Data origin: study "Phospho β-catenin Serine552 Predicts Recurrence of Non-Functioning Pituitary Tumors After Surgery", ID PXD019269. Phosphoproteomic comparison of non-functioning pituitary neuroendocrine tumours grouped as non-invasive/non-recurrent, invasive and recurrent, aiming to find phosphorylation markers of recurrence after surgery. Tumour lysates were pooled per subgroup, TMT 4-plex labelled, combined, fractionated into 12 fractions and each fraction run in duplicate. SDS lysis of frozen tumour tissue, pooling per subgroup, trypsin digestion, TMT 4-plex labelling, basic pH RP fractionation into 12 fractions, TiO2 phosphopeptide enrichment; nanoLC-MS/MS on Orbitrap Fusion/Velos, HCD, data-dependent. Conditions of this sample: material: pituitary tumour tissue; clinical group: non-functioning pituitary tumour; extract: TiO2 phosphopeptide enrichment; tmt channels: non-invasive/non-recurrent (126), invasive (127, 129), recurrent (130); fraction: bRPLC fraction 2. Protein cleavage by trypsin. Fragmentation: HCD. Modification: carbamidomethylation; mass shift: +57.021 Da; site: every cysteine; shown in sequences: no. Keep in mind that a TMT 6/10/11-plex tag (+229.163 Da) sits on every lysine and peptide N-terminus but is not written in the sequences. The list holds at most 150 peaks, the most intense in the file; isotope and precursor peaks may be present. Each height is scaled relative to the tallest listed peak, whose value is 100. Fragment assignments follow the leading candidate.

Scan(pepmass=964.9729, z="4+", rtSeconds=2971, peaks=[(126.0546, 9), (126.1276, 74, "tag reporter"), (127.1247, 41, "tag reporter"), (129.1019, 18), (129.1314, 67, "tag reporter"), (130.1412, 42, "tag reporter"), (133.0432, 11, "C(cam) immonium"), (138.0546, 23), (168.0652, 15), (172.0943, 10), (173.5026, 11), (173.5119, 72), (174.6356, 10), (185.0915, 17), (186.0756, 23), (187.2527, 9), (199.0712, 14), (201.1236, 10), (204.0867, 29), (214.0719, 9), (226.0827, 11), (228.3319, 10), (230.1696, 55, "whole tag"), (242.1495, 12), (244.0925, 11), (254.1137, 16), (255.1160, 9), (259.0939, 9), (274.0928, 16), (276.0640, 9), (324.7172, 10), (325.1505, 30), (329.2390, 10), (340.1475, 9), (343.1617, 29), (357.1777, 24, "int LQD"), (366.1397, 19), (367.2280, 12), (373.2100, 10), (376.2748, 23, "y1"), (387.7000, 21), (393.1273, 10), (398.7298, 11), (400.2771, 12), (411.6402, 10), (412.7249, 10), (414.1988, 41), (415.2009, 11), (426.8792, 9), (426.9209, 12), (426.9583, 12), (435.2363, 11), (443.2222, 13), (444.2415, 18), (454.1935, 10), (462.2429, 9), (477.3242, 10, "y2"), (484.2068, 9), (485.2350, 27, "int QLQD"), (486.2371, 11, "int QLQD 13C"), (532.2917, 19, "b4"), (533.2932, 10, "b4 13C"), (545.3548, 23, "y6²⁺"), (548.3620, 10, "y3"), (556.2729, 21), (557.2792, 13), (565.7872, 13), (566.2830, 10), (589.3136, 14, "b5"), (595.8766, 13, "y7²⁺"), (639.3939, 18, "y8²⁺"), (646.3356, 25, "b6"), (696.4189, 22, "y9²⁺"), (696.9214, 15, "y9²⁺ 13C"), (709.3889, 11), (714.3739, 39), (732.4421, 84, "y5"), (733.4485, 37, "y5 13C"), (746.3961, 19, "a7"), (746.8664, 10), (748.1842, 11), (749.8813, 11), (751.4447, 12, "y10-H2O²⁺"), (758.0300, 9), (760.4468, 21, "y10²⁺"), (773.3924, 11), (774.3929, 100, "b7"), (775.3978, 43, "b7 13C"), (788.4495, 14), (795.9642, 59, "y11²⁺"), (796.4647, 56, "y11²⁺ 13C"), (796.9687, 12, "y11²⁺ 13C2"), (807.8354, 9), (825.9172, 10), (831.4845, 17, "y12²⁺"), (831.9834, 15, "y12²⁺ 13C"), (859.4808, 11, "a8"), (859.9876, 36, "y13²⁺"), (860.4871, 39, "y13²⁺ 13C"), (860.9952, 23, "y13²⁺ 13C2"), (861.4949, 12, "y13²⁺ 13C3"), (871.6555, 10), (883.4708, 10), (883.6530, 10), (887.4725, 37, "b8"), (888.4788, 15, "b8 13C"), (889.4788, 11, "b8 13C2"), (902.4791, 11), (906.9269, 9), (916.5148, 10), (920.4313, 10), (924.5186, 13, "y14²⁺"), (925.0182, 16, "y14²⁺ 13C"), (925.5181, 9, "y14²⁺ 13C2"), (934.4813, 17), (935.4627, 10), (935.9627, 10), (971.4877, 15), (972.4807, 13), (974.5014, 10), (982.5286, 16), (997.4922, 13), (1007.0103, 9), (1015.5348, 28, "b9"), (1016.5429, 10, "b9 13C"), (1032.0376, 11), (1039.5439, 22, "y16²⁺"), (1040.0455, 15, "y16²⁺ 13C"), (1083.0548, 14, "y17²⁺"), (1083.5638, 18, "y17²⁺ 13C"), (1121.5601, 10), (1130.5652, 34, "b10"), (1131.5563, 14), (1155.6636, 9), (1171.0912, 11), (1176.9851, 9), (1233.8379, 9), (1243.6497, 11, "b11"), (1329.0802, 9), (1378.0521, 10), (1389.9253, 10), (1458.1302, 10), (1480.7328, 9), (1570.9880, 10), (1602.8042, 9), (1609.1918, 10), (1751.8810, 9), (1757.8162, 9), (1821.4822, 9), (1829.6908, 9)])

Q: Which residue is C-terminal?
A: That is lysine (K).

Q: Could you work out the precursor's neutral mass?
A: 3855.862 Da, which is the difference m/z − 1.00728 multiplied by 4.

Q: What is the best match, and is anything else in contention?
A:
1. GTGSGGQLQDLDCSSSDDEGAAQNSTKPSATK: near certain

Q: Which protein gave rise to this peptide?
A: Signal recognition particle receptor subunit alpha (SRPRA, P08240), residues 283 to 314.

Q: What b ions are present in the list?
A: b4, b5, b6, b7, b8, b9, b10 and b11.

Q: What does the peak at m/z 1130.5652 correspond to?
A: m/z 1130.5652 is due to b10, that is, the first 10 residues (GTGSGGQLQD), charge 1+.

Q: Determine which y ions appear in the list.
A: y1, y2, y3, y5, y6, y7, y8, y9, y10, y11, y12, y13, y14, y16 and y17.